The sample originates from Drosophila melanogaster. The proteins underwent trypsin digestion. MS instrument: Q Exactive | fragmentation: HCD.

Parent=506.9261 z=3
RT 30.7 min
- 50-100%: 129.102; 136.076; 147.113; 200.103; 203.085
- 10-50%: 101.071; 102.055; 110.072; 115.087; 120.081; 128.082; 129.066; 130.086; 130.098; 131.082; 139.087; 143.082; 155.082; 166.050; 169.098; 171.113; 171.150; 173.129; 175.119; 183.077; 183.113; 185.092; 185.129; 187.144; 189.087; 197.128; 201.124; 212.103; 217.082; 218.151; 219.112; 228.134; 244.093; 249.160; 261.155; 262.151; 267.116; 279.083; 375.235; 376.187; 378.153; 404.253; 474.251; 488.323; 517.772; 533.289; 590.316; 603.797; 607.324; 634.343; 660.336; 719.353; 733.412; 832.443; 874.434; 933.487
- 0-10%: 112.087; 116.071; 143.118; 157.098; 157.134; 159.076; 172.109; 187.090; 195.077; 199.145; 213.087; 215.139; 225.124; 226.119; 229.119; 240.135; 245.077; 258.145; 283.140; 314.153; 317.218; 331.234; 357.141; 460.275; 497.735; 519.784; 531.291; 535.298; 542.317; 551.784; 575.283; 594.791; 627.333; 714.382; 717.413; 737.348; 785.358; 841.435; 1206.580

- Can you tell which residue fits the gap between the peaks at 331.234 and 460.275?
  The gap equals 129.041 and corresponds to glutamate (E), which has a residue mass of 129.043.

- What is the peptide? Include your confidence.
  #1 AQIGDTTDEKELAK | secure

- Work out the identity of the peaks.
  101.071: immonium Q, 102.055: immonium E, 129.102: y1-H2O, 130.086: y1-NH3, 147.113: y1, 172.109: a2, 183.077: b2-NH3, 200.103: b2, 201.124: y2-NH3, 218.151: y2, 331.234: y3, 460.275: y4, 517.772: y9++, 575.283: y10++, 594.791: y11-H2O++, 603.797: y11++, 660.336: y12++, 717.413: y6, 832.443: y7, 933.487: y8, 1206.580: y11

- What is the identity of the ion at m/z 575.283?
  The peak at m/z 575.283 belongs to y10++, i.e. the last 10 residues (DTTDEKELAK), charge 2+.

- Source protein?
  LD31322p (Dmel\CG12301, Q9VUR2), residues 180 to 193.

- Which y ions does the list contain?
  y1, y2, y3, y4, y6, y7, y8, y9, y10, y11 and y12.